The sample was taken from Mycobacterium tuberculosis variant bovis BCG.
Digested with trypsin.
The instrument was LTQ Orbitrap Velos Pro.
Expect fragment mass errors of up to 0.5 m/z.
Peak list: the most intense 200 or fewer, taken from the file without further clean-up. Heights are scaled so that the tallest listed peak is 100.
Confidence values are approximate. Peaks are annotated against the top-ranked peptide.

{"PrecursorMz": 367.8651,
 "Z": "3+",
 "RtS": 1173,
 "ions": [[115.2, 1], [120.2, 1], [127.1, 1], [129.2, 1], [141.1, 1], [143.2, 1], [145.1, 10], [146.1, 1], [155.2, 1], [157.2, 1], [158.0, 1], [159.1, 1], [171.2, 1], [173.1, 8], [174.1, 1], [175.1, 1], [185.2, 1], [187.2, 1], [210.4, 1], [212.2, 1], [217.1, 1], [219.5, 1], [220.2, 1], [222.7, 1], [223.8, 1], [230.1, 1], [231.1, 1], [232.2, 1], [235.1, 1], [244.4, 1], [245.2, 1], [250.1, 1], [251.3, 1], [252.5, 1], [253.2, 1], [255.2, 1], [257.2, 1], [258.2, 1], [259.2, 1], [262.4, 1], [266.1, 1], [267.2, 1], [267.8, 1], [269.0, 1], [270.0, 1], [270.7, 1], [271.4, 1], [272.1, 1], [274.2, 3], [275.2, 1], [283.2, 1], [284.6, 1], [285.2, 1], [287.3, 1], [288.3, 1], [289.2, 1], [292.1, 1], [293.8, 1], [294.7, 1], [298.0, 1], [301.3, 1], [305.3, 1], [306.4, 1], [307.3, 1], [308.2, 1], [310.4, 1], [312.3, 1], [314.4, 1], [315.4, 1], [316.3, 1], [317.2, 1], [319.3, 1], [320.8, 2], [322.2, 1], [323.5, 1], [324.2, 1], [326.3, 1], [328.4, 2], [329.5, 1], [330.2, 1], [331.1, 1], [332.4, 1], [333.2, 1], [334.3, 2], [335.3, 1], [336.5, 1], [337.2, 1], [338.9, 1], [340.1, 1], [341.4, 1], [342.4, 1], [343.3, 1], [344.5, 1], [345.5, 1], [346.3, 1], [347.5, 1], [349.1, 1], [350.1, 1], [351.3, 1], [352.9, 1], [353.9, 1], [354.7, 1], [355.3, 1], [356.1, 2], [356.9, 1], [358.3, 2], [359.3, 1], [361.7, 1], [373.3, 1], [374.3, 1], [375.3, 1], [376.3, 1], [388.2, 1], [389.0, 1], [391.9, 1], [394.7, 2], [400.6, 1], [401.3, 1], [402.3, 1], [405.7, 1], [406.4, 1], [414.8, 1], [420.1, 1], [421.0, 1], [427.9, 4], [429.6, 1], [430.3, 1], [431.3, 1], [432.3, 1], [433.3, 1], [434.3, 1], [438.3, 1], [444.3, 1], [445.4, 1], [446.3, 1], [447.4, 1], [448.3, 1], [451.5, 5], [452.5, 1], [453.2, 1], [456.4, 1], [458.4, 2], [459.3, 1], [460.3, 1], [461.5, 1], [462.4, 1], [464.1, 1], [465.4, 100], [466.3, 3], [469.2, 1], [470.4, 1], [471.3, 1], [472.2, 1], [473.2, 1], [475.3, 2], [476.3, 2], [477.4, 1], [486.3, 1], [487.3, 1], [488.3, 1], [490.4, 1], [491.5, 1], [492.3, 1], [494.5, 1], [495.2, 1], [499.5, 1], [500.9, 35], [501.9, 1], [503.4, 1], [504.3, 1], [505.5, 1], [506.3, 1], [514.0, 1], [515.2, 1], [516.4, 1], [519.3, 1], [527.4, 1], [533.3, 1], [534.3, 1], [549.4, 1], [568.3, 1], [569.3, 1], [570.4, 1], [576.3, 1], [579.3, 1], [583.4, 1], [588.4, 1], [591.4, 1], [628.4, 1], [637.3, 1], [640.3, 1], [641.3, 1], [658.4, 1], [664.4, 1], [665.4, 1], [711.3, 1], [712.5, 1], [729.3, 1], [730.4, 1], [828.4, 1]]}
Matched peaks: 465.4 is y8²⁺, 500.9 is y9²⁺, 145.1 is a2, 173.1 is b2, 274.2 is y2
Sequence: TAAH(cam)YGAVVR (prob. 0.90)
PTMs: carbamidomethylation on H4; Calculated mass: 1100.5727 Da; Protein: Glycerol-3-phosphate dehydrogenase 2 (glpD2, P9WN79); Position in protein: 196-205; Species: Mycobacterium tuberculosis; Order taken from the database: A3-V8, V9-R10